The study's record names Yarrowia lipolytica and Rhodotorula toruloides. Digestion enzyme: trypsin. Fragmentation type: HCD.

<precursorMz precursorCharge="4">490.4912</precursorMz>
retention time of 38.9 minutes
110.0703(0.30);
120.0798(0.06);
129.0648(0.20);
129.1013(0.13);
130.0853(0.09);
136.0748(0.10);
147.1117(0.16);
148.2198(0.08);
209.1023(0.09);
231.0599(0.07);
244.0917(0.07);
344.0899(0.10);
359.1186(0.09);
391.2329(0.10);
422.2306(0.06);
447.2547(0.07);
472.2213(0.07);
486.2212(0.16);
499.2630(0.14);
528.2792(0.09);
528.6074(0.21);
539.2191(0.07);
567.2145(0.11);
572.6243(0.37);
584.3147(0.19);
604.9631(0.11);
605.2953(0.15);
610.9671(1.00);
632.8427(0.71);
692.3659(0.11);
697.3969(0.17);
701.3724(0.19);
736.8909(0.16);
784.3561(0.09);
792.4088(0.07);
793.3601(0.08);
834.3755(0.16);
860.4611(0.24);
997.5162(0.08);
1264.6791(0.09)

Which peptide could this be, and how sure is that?
GADDQAHPAVHYLHNSVK (prob. 99%)

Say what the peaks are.
| m/z | ion |
|---|---|
| 147.11 | y1 |
| 447.25 | y4 |
| 584.31 | y5 |
| 697.40 | y6 |
| 860.46 | y7 |
| 997.52 | y8 |
| 499.26 | y8++ |
| 1264.68 | y11 |
| 632.84 | y11++ |
| 422.23 | y11+++ |
| 701.37 | y12++ |
| 736.89 | y13++ |
| 572.62 | y15+++ |
| 610.97 | y16+++ |
| 129.06 | b2 |
| 244.09 | b3 |
| 359.12 | b4 |
| 129.10 | y1-H2O |
| 130.09 | y1-NH3 |
| 692.37 | y12-H2O++ |
| 792.41 | y14-NH3++ |
| 209.10 | int AH |
| 231.06 | int DD |
| 110.07 | immonium H |
| 136.07 | immonium Y |

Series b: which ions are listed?
b2, b3 and b4.